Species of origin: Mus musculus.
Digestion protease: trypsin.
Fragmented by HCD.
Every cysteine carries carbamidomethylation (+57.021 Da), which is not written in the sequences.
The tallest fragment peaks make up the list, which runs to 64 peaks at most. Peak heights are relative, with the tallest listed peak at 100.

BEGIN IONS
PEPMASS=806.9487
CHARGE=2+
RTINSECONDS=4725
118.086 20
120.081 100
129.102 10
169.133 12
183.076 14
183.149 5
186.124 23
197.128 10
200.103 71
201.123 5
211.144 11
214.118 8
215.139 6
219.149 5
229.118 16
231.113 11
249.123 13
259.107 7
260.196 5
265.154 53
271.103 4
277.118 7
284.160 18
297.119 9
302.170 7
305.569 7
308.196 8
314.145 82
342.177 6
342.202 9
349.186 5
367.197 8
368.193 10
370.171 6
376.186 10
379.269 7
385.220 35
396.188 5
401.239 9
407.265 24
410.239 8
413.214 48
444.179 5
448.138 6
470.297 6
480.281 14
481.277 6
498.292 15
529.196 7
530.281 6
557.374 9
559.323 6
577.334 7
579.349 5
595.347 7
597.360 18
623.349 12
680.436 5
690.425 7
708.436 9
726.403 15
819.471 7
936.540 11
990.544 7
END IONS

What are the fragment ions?
120.081 [imm. F], 314.145 [b3], 200.103 [b2], 265.154 [y2], 413.214 [b4], 385.220 [a4], 407.265 [internal VPLP], 186.124 [internal NV-CO], 118.086 [y1], 284.160 [internal PVS], 597.360 [internal PVSTLV], 229.118 [internal VE], 498.292 [internal PVSTL], 183.076 [b2-NH3], 249.123 [internal EF-CO], 169.133 [internal VP-CO], 623.349 [b6], 211.144 [internal PL], 197.128 [internal VP], 376.186 [y3-H2O], 401.239 [internal VSTL], 342.202 [internal LVE], 297.119 [b3-NH3], 308.196 [internal PLP], 214.118 [internal NV], 819.471 [b8], 302.170 [internal STL], 277.118 [internal EF], 990.544 [y9], 595.347 [internal PLPVST], 259.107 [internal EF-H2O], 342.177 [internal QNV], 215.139 [internal TL], 183.149 [internal PL-CO], 201.123 [internal VE-CO], 396.188 [b4-NH3]

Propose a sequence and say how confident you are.
AQNVPLPVSTLVEFV
Confidence: 0.99

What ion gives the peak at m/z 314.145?
Peak m/z 314.145 -> b3: the first 3 residues (AQN), charge 1+.

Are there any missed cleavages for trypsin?
None present.

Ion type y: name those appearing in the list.
y1, y2 and y9.